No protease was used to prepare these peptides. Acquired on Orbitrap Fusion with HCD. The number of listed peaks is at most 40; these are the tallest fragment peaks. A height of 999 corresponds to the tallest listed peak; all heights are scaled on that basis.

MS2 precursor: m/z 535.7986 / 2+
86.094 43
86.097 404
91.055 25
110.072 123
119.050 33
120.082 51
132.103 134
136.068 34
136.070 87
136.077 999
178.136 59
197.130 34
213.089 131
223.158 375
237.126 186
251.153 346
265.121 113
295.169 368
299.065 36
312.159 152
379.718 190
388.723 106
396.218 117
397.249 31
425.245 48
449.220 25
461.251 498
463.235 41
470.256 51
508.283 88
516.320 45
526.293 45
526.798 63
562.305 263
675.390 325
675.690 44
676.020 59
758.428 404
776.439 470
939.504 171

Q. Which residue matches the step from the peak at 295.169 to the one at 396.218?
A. Measured gap 101.049 versus residue mass 101.048: a match to threonine (T).

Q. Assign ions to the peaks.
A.
m/z 136.077: Imm-Y
m/z 461.251: b8-H2O++
m/z 776.439: b7
m/z 86.097: Imm-L/I
m/z 758.428: b7-H2O
m/z 223.158: a2
m/z 295.169: y2
m/z 251.153: b2
m/z 675.390: b6
m/z 562.305: b5
m/z 379.718: b7-H2O++
m/z 237.126: int TY-CO
m/z 939.504: b8
m/z 312.159: int PDV
m/z 132.103: y1
m/z 213.089: int PD
m/z 110.072: Imm-H
m/z 396.218: y3
m/z 265.121: int TY
m/z 388.723: b7++
m/z 526.798: p-H2O++
m/z 470.256: b8++
m/z 425.245: int IPDV
m/z 526.293: int PDVIT
m/z 463.235: b4

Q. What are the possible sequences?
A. HIPDVITYL [99%]

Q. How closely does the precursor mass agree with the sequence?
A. By calculation the m/z is 535.7977, which means an error of +1.7 ppm.

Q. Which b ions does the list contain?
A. b2, b4, b5, b6, b7 and b8.

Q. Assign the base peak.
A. Identity of m/z 136.077: Imm-Y - the immonium ion of tyrosine.

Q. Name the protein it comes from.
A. Squalene synthase (FDFT1, P37268), residues 269 to 277.